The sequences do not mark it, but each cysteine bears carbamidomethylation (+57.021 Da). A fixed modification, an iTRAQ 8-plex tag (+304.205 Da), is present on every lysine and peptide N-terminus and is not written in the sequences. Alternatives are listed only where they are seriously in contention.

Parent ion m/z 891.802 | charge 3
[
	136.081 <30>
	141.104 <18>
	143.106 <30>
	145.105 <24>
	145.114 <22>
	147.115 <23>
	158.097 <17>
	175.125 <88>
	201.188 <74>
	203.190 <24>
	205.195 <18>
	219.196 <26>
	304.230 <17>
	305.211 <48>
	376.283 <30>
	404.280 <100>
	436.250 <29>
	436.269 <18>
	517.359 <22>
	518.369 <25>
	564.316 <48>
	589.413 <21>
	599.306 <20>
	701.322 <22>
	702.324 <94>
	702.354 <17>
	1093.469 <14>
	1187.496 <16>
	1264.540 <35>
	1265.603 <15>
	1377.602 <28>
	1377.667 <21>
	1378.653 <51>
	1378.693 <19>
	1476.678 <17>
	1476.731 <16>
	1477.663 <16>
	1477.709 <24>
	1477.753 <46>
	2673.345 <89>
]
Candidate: MYVQDKIEEYSDEIFR
Est. probability: 0.60
Alternative assignments: something else (confidence 0.40)
Labelled peaks:
[
	136.081 <30> ?
	141.104 <18> ?
	143.106 <30> ?
	145.105 <24> ?
	145.114 <22> ?
	147.115 <23> ?
	158.097 <17> ?
	175.125 <88> ?
	201.188 <74> ?
	203.190 <24> ?
	205.195 <18> ?
	219.196 <26> ?
	304.230 <17> ?
	305.211 <48> intact tag
	376.283 <30> ?
	404.280 <100> ?
	436.250 <29> b1
	436.269 <18> ?
	517.359 <22> ?
	518.369 <25> ?
	564.316 <48> y4
	589.413 <21> ?
	599.306 <20> b2
	701.322 <22> ?
	702.324 <94> ?
	702.354 <17> ?
	1093.469 <14> ?
	1187.496 <16> ?
	1264.540 <35> ?
	1265.603 <15> ?
	1377.602 <28> ?
	1377.667 <21> ?
	1378.653 <51> ?
	1378.693 <19> ?
	1476.678 <17> ?
	1476.731 <16> ?
	1477.663 <16> ?
	1477.709 <24> ?
	1477.753 <46> ?
	2673.345 <89> ?
]

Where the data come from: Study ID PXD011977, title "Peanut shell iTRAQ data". Organism(s): Arachis hypogaea. The sample: run type: fraction series; material: shell; extract: high-pH reversed-phase peptide fraction; itraq channels: mixed treatment conditions. Peptides were produced with trypsin as the protease. The spectra were recorded on TripleTOF 5600.